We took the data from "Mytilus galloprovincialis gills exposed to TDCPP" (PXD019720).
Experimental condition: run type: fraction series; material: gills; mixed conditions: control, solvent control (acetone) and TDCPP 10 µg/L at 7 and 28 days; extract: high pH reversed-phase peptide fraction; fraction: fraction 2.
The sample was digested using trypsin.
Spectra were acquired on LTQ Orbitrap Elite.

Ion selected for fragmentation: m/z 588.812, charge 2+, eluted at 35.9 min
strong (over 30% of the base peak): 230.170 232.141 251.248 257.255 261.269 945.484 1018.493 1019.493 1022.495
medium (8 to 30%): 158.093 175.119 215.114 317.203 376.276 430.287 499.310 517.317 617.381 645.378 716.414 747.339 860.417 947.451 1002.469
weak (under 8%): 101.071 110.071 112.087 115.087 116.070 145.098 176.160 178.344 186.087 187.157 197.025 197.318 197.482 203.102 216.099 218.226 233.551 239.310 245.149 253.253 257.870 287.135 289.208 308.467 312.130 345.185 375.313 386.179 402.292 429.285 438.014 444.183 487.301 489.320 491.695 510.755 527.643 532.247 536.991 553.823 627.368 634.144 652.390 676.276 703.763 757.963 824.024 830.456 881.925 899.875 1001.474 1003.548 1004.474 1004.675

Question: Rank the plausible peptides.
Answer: [+229.1629]-SLSQANDGR 99%

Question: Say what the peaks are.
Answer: 101.07: Imm-Q | 112.09: Imm-R-NH3 | 158.09: y1-NH3 | 175.12: y1 | 215.11: y2-NH3 | 230.17: whole tag | 232.14: y2 | 287.14: SQA internal | 289.21: a1 | 317.20: b1 | 402.29: a2 | 430.29: b2 | 444.18: y4-NH3 | 489.32: a3 | 499.31: b3-H2O | 517.32: b3 | 532.25: y5 | 617.38: a4 | 627.37: b4-H2O | 645.38: b4 | 716.41: b5 | 747.34: y7 | 830.46: b6 | 860.42: y8 | 945.48: b7

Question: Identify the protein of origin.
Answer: Myosin III (MGAL_10B073087, A0A8B6BZR5), residues 90 to 98.

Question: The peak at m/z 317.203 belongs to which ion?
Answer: What appears at m/z 317.203 is b1, namely the first residue (S), charge 1+.

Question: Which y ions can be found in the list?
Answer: y1, y2, y5, y7 and y8.